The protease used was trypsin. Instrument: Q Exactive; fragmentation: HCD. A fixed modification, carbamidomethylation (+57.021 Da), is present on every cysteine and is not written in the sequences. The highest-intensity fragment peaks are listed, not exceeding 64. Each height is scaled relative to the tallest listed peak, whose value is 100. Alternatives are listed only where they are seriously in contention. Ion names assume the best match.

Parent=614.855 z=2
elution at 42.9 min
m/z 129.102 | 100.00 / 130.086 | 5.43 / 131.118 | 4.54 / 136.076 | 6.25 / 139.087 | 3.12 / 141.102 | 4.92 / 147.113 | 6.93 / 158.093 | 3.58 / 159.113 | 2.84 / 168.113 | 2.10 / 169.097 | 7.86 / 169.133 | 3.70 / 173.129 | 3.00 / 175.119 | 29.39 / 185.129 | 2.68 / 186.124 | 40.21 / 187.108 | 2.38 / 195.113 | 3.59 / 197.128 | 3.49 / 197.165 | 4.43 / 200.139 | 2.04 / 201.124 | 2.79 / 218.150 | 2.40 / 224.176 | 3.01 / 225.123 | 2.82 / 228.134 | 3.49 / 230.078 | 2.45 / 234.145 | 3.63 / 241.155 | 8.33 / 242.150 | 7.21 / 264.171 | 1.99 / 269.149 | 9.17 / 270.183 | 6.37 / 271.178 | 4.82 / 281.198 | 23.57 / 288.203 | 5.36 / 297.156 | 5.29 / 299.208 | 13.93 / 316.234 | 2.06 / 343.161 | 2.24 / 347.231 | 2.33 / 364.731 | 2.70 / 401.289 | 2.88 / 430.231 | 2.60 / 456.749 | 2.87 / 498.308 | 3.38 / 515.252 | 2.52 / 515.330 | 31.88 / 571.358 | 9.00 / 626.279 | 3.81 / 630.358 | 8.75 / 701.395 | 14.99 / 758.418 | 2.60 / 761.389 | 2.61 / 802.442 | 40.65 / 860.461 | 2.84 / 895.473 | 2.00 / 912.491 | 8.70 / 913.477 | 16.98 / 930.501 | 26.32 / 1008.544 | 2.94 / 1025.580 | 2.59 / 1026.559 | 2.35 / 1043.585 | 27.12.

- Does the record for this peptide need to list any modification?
  No.

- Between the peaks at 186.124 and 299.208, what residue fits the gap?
  The peaks are 113.084 apart, matching leucine or isoleucine (L/I) with residue mass 113.084.

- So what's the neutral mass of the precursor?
  With 1.00728 as the proton mass, (m/z − 1.00728) × 2 = 1227.695 Da.

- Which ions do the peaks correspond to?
  y_1+ +R at 175.119, y_2+ +L at 288.203, y_3+ +L at 401.289, y_4+ +N at 515.330, y_5+ +D at 630.358, y_6+ +A at 701.395, y_7+ +T at 802.442, y_8+ +Q at 930.501, y_9+ +L at 1043.585, b_2+ +GK at 186.124, b_3+ +L at 299.208, y_1-NH3+ at 158.093, y_2-NH3+ at 271.178, y_4-NH3+ at 498.308, y_8-H2O+ at 912.491, y_8-NH3+ at 913.477, y_8-H2O++ at 456.749, y_9-H2O+ at 1025.580, y_9-NH3+ at 1026.559, b_2-H2O+ at 168.113, b_2-NH3+ at 169.097, b_3-H2O+ at 281.198, int(NL-CO) at 200.139, int(NL) at 228.134, int(DN) at 230.078, int(LQ) at 242.150, int(DNL) at 343.161

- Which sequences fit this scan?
  GKLQTADNLLR [99%]

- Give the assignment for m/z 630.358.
  Ion: y_5+. m/z: 630.358. Corresponds to the last 5 residues (DNLLR), charge 1+.

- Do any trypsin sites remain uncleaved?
  After K2; 1 in total.